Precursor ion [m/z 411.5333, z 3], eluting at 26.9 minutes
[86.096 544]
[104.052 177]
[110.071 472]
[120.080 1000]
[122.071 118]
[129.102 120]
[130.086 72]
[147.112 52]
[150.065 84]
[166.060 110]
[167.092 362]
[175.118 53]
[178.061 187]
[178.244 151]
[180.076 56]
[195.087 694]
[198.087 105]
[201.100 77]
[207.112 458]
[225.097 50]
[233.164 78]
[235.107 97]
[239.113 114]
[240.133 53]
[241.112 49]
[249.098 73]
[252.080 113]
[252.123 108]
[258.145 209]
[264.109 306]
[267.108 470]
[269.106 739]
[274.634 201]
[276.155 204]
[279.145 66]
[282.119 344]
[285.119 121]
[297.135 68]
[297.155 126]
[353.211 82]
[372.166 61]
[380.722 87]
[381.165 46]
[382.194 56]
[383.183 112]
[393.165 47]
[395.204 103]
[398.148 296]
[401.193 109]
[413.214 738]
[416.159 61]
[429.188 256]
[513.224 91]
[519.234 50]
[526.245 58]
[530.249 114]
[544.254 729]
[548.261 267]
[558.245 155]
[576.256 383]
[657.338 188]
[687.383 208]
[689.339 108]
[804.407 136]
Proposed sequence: GHSFFIMHEK
How sure: 0.99
PTMs: none
Formula: C57H81N15O14S
Monoisotopic mass: 1231.5808 Da
Error: -2.2 ppm
Share of listed intensity explained: 79%
Precursor neutral mass: 1231.578 Da
Assigned peaks: 86.096 imm L/I, 104.052 imm M, 110.071 imm H, 120.080 imm F, 129.102 y(1)-H2O, 130.086 y(1)-NH3, 147.112 y(1), 167.092 a(2), 195.087 b(2), 207.112 y(3)(2+), 225.097 int HS, 235.107 int SF, 239.113 int HE-CO, 241.112 int MH-CO, 249.098 int HE-H2O, 258.145 y(2)-H2O, 264.109 b(3)-H2O, 267.108 int HE, 269.106 int MH, 276.155 y(2), 282.119 b(3), 372.166 int HSF, 395.204 y(3)-H2O, 398.148 int MHE, 401.193 a(4), 413.214 y(3), 429.188 b(4), 519.234 int HSFF, 526.245 y(4)-H2O, 544.254 y(4), 548.261 a(5), 558.245 b(5)-H2O, 576.256 b(5), 657.338 y(5), 689.339 b(6), 804.407 y(6)

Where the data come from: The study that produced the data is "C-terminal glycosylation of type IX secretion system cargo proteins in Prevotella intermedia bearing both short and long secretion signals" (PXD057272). Sample: Prevotella intermedia ATCC 25611 = DSM 20706. Conditions of this sample: strain: ATCC 25611; medium: brain-heart infusion and tryptic soy broth with hemin, vitamin K and cysteine; time: 24 h growth. The proteins were cleaved with trypsin. Instrument = Orbitrap Fusion Lumos; fragmentation = HCD.